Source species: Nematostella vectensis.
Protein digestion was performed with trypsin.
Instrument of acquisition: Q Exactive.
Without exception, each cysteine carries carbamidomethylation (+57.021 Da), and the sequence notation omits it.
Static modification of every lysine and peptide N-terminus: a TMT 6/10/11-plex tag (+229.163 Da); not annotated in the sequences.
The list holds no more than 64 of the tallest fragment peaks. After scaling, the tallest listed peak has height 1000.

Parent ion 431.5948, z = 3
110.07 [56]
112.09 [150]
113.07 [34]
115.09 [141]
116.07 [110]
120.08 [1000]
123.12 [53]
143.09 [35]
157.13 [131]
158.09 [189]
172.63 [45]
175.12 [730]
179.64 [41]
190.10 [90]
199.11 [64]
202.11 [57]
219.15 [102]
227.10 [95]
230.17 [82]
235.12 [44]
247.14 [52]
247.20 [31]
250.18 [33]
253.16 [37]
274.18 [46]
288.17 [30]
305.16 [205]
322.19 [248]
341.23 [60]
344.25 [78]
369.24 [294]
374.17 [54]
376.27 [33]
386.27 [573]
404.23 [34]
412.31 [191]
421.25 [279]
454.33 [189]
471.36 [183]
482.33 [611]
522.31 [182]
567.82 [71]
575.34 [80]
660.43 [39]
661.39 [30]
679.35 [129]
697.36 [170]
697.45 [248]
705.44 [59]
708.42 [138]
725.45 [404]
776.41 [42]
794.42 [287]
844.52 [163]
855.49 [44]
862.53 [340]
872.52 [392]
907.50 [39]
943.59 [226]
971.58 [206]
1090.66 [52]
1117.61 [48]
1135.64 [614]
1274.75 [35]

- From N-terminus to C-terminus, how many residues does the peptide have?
  Length: 8 residues.

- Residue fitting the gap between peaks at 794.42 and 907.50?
  The residue mass of leucine or isoleucine (L/I) is 113.08, which matches the gap of 113.08.

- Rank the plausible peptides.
  RLPEFVFR, 0.99

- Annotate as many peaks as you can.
  112.09 = R-NH3 immonium | 120.08 = F immonium | 158.09 = y1-NH3 | 175.12 = y1 | 199.11 = PE-CO internal | 219.15 = FV-CO internal | 227.10 = PE internal | 230.17 = cleaved tag | 247.14 = FV internal | 250.18 = b2++ | 305.16 = y2-NH3 | 322.19 = y2 | 374.17 = PEF internal | 386.27 = b1 | 404.23 = y3-NH3 | 421.25 = y3 | 471.36 = a2 | 482.33 = b2-NH3 | 679.35 = y5-H2O | 697.36 = y5 | 697.45 = a4 | 708.42 = b4-NH3 | 725.45 = b4 | 776.41 = y6-H2O | 794.42 = y6 | 844.52 = a5 | 855.49 = b5-NH3 | 872.52 = b5 | 907.50 = y7 | 943.59 = a6 | 971.58 = b6

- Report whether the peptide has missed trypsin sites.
  Number missed: 1, directly after R1.

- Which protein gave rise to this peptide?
  VWFA domain-containing protein (NEMVEDRAFT_v1g225879, A8DW18), residues 65 to 72.

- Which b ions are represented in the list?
  b1, b2, b4, b5 and b6.

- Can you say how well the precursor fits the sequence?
  With a calculated m/z of 431.5941, the error comes to +1.7 ppm.